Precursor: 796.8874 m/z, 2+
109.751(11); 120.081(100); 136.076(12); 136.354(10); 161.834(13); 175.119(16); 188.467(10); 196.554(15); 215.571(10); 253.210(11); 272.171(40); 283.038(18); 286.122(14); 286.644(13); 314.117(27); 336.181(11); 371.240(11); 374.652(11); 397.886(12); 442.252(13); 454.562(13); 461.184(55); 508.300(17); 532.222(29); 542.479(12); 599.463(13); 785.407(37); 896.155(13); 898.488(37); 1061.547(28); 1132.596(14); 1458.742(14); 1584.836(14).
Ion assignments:
120.081  imm(F)
461.184  b4
272.171  y2
898.488  y7
785.407  y6
532.222  b5
1061.547  y8
314.117  b3
508.300  y4
175.119  y1
1132.596  y9
286.122  a3
136.076  imm(Y)
371.240  y3
Possible peptides:
1) C(+39.99)GIFAYLNYHVPR 0.70
Observed mass: 1591.760 Da

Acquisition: The sample material stems from Sparus aurata. Recorded for this sample: material: liver; trial: net handling; time: 45 days. Cleaved with trypsin. The instrument was Q Exactive.